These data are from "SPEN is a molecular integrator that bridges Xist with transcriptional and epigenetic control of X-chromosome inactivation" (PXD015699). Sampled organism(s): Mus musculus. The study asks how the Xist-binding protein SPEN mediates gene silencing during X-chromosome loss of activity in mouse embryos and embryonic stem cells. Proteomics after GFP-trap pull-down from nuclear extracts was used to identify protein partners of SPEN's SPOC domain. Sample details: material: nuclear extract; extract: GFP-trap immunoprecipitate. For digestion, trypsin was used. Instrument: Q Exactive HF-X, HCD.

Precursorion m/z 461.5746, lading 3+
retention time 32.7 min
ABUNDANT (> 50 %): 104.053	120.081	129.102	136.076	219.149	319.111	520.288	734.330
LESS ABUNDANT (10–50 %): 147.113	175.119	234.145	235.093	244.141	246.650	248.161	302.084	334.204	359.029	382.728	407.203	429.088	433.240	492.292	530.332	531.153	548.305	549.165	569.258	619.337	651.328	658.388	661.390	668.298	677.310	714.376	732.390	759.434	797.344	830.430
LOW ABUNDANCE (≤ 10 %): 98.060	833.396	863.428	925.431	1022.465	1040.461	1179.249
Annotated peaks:
ion	m/z
y1 +K	147.113
y2 +T	248.161
y6	732.390
y7 +M	863.428
b2 +SR	244.141
b3 +Y	407.203
b4 +L	520.288
b5 +M	651.328
b8 +EQN	1022.465
y1-H2O	129.102
y6-H2O	714.376
a4	492.292
imm(M)	104.053
imm(Y)	136.076
Peptide: SRYLMEQNITK
Assignment confidence: 99%
Formula: C59H99N17O19S; Calculated mass: 1381.7024 Da; Mass error: -0.3 ppm; Backbone bonds with an ion: 7 of 10; From protein: Histone-lysine N-methyltransferase SETD5 (Setd5, Q5XJV7); Residues: 836-846; Organism: Mus musculus; Observed mass: 1381.702 Da; Order not shown by the fragments: S1-R2, E6-N8
Likely also present: FVPDKEFSGSDR (3+, m/z 461.89): y1 175.119, y6 668.298, y7 797.344, y8 925.431, y9 1040.461